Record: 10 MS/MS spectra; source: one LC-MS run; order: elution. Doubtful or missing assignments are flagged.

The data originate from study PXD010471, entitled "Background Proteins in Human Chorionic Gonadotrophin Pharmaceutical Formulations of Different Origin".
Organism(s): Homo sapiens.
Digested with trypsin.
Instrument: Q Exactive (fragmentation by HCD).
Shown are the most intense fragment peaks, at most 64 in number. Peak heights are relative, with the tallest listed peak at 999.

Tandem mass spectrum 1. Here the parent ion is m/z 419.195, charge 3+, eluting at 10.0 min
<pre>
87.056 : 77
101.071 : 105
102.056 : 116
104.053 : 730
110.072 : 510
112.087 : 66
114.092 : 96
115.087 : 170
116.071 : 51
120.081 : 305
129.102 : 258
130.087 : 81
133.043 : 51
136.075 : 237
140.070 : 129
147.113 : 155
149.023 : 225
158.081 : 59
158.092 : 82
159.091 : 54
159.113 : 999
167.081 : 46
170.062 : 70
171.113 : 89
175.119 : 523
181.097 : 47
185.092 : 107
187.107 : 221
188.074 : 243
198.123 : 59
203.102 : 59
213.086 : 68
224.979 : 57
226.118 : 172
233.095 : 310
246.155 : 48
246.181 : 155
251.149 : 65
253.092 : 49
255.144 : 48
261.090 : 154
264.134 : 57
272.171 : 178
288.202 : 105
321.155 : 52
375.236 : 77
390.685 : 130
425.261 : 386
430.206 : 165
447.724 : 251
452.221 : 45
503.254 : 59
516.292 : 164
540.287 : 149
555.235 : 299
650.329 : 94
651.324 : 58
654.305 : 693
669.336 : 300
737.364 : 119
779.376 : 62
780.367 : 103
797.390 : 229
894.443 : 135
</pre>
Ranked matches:
  METPQEDHLR (confident)
Order not fixed by the main ion series: M1-E2
What each peak is: {"imm. M": 104.053, "y1": 175.119, "imm. H": 110.072, "y3": 425.261, "a2": 233.095, "y5": 669.336, "y7^2": 447.724, "y6": 797.390, "b2": 261.090, "y4": 540.287, "y7": 894.443, "y6-NH3^2": 390.685, "imm. E": 102.056, "imm. Q": 101.071, "y2": 288.202, "y6-NH3": 780.367, "y1-NH3": 158.092, "imm. R-NH3": 112.087, "y6-H2O": 779.376, "y5-H2O": 651.324}

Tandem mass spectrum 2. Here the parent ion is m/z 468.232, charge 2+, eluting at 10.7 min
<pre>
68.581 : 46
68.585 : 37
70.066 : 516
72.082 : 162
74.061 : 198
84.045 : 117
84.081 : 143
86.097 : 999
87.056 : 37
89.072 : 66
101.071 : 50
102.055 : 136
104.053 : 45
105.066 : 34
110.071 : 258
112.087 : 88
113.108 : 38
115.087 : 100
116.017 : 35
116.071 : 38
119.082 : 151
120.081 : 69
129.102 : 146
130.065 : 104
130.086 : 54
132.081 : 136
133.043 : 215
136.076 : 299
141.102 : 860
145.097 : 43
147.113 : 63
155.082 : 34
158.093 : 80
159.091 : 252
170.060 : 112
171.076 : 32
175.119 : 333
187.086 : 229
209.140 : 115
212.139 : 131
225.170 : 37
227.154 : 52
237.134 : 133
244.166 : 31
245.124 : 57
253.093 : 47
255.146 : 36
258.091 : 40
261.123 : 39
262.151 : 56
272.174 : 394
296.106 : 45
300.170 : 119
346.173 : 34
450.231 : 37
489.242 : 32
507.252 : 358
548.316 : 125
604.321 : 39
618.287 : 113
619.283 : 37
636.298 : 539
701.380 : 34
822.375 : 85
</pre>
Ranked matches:
  LWEGSTSR (confident)
Order not fixed by the main ion series: S5-T6
What each peak is: {"imm. L/I": 86.097, "y6": 636.298, "a2": 272.174, "y5": 507.252, "y1": 175.119, "imm. W": 159.091, "imm. T": 74.061, "imm. E": 102.055, "b2": 300.170, "imm. E-H2O": 84.045, "y6-H2O": 618.287, "imm. R-NH3": 112.087, "y7": 822.375, "y1-NH3": 158.093, "y2-NH3": 245.124, "y2": 262.151, "y4": 450.231, "y3-NH3": 346.173, "y5-H2O": 489.242}

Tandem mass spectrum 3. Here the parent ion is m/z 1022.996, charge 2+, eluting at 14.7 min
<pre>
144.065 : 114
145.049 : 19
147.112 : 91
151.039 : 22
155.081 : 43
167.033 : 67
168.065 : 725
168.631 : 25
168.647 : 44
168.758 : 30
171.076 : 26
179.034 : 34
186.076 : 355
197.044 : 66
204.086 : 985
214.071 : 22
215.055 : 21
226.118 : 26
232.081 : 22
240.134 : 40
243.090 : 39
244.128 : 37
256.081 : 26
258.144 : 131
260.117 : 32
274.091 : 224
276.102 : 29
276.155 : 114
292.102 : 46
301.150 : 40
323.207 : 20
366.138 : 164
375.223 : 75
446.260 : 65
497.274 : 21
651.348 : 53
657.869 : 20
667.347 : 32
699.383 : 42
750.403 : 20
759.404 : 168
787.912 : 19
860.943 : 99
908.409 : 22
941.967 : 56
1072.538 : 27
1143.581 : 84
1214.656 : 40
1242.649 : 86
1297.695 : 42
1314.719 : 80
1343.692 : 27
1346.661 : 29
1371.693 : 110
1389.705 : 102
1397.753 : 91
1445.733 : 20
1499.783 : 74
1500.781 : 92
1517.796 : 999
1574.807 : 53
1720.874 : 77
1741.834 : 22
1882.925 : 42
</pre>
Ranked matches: none found

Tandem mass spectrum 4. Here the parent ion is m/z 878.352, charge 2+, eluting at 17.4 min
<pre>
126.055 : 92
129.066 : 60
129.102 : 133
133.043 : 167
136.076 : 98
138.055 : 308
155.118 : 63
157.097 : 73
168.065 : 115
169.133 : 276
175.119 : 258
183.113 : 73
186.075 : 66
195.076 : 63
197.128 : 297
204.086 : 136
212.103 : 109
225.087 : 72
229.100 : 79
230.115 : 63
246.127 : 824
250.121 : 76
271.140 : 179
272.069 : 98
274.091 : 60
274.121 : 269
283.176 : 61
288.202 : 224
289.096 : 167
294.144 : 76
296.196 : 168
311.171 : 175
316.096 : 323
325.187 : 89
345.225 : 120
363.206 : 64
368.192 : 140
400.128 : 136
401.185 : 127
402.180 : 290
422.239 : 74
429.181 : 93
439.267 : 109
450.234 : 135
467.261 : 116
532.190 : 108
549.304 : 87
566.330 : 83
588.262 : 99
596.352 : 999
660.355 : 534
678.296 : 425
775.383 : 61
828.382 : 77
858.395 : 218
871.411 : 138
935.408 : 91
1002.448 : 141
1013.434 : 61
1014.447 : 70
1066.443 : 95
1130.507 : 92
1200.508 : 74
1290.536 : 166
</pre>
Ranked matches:
  C(cam)LQC(cam)QMC(cam)DPAM(ox)GLR (confident)
Order not fixed by the main ion series: C1-L2, C4-Q5, P9-M11
What each peak is: {"y6-CH4SO": 596.352, "a2": 246.127, "y6": 660.355, "b3": 402.180, "b2": 274.121, "y1": 175.119, "y2": 288.202, "a1": 133.043, "y11-CH4SO": 1290.536, "y9-CH4SO": 1002.448, "y8-CH4SO": 871.411, "y3": 345.225, "y9": 1066.443, "y10-CH4SO": 1130.507, "y8": 935.408, "y7": 775.383}

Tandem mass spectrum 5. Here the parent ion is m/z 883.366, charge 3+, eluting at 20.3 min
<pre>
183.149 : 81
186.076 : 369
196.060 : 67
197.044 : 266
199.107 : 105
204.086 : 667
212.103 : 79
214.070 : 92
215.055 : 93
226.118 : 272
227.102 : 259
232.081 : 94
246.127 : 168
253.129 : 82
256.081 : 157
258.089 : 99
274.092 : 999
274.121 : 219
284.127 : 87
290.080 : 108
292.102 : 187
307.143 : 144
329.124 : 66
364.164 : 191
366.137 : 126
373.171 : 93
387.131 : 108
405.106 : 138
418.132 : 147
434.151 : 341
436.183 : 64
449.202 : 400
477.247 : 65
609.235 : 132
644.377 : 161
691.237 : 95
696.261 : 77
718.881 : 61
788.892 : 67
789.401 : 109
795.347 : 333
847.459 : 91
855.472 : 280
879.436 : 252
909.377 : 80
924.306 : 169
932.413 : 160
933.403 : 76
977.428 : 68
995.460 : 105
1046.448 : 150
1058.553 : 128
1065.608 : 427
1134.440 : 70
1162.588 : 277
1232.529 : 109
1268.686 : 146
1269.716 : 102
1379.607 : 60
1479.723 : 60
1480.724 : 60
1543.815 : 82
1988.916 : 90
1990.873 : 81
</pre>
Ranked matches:
  KYC(cam)EDVNEC(cam)AFWNHGC(cam)TLGC(cam)K (fairly confident)
Order not fixed by the main ion series: K1-D5, V6-N7, E8-A10, H14-T17, C20-K21
What each peak is: {"y3": 364.164, "y8": 932.413, "y9": 1046.448, "y2": 307.143, "y10": 1232.529, "b7": 909.377, "b5": 696.261, "b18-NH3^2": 1134.440, "y4": 477.247, "y11": 1379.607}

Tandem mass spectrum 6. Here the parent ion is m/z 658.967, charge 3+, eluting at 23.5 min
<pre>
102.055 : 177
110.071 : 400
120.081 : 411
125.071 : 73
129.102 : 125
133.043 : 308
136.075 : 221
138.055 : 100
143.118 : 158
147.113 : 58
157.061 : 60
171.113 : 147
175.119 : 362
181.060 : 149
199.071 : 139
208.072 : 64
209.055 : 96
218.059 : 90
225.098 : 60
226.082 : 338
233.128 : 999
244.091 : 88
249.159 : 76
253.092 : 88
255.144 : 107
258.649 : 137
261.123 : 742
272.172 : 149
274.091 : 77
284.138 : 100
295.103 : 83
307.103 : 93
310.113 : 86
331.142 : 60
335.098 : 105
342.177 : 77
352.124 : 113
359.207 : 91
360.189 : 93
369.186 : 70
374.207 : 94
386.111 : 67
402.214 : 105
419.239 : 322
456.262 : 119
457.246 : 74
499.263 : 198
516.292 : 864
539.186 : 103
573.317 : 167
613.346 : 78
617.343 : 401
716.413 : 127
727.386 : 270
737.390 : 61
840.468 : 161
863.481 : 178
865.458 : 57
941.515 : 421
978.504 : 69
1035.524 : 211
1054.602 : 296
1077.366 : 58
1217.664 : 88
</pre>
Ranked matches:
  ENC(cam)GLNDHGDFVTPPFR (confident)
Order not fixed by the main ion series: E1-N2, C3-H8, P15-F16
What each peak is: {"y4": 516.292, "imm. F": 120.081, "y5": 617.343, "imm. H": 110.071, "y1": 175.119, "b2-H2O": 226.082, "y3": 419.239, "imm. C(cam)": 133.043, "y9": 1035.524, "y4-NH3": 499.263, "y7": 863.481, "a1": 102.055, "y4^2": 258.649, "y6": 716.413, "y3-NH3": 402.214, "b2": 244.091, "int. DHG": 310.113, "y8": 978.504, "b3-H2O": 386.111, "int. C(cam)GL": 331.142}

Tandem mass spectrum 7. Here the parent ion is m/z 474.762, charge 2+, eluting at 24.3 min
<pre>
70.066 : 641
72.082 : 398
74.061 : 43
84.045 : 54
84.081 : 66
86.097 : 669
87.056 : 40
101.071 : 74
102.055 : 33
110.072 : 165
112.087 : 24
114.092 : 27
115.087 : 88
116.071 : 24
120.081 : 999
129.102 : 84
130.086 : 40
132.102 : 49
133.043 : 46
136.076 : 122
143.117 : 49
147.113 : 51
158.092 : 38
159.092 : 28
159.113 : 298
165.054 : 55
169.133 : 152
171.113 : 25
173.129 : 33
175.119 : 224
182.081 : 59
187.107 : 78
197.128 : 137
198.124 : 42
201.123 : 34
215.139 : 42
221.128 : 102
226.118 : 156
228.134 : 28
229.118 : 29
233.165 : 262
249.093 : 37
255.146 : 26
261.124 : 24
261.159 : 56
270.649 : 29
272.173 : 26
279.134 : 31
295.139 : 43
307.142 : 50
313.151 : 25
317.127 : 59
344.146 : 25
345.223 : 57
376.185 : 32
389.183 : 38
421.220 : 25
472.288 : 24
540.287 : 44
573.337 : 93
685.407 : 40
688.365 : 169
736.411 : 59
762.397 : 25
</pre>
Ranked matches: unassigned

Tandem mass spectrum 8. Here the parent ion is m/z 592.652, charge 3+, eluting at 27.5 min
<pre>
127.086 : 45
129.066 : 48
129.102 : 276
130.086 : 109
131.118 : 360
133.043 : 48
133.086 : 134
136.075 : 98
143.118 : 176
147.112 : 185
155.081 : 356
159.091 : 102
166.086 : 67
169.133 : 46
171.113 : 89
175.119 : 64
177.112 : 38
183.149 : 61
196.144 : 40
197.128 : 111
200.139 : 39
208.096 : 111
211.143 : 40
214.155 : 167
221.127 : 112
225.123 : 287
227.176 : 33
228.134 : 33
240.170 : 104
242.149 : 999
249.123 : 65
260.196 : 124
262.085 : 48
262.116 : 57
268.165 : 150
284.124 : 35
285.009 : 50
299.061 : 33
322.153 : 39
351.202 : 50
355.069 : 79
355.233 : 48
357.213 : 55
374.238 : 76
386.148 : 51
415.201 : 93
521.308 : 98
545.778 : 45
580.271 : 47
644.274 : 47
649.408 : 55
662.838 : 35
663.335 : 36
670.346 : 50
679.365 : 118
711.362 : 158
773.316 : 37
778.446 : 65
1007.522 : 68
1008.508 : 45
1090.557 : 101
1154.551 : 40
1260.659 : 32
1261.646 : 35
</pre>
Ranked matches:
  IQIPGIM(ox)NDEKFNLK (confident)
Order not fixed by the main ion series: I1-Q2, G5-I6, N8-D9
What each peak is: {"b2": 242.149, "b2-NH3": 225.123, "y1-H2O": 129.102, "y1": 147.112, "a2": 214.155, "y12^2": 711.362, "int. IPG": 268.165, "y2": 260.196, "y1-NH3": 130.086, "y9-CH4SO": 1090.557, "y4": 521.308, "int. PGIM(ox)": 415.201, "y3": 374.238, "y8": 1007.522, "y6": 778.446, "y5": 649.408, "y3-NH3": 357.213, "b3": 355.233, "int. PGIM(ox)ND": 644.274, "y9": 1154.551, "y11^2 isotope": 663.335, "y11^2": 662.838, "y11-CH4SO": 1260.659}

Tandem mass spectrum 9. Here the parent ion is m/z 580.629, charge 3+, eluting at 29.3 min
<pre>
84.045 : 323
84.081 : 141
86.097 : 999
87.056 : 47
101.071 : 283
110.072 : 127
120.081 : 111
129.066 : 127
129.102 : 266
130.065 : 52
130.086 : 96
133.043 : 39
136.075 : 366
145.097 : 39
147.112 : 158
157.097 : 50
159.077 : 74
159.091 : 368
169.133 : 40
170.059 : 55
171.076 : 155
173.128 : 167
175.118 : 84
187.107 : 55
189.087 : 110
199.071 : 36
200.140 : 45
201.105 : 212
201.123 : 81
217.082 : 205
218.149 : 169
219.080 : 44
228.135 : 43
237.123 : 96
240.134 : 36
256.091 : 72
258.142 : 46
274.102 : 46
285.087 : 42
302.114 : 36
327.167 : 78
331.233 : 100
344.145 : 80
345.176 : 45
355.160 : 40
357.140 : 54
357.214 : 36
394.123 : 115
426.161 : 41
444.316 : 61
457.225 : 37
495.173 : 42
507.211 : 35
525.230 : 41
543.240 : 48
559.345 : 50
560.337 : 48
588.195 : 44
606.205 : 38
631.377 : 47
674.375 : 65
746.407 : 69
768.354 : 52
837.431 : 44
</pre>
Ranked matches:
  TDTGVSLQTYDDLLAK (confident)
Order not fixed by the main ion series: T1-D2, T3-T9
What each peak is: {"imm. L/I": 86.097, "imm. Y": 136.075, "imm. Q-NH3": 84.045, "imm. Q": 101.071, "y1-H2O": 129.102, "b2": 217.082, "y2": 218.149, "y1": 147.112, "imm. K-NH3": 84.081, "int. YDD": 394.123, "a2": 189.087, "y3": 331.233, "y1-NH3": 130.086, "y2-NH3": 201.123, "int. DDL": 344.145, "int. DTG-H2O": 256.091, "y6": 674.375, "y4": 444.316, "b4-H2O": 357.140, "y5": 559.345, "b6-H2O": 543.240, "int. TGV": 258.142, "int. DTG": 274.102, "int. TGVS": 345.176, "y2-H2O": 200.140, "y7": 837.431, "int. TYDD": 495.173, "int. DDLL": 457.225, "int. TGV-H2O": 240.134, "int. GVSL": 357.214, "b2-H2O": 199.071, "int. YDDL": 507.211}

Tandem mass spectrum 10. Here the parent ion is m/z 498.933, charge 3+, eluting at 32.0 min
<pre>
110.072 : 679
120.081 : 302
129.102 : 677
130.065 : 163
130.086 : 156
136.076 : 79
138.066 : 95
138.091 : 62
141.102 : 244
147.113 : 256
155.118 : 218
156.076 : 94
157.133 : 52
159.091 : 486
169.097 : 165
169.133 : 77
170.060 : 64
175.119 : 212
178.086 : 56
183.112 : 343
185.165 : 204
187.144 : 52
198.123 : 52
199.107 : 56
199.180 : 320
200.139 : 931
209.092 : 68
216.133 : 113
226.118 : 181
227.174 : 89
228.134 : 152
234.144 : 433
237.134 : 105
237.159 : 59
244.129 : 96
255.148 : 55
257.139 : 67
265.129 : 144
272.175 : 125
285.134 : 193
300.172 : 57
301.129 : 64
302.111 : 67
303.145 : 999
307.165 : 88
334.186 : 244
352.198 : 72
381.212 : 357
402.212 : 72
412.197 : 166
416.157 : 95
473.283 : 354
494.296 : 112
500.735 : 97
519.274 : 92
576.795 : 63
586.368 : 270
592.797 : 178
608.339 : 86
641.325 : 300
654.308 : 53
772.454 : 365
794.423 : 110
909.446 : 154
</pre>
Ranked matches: unassigned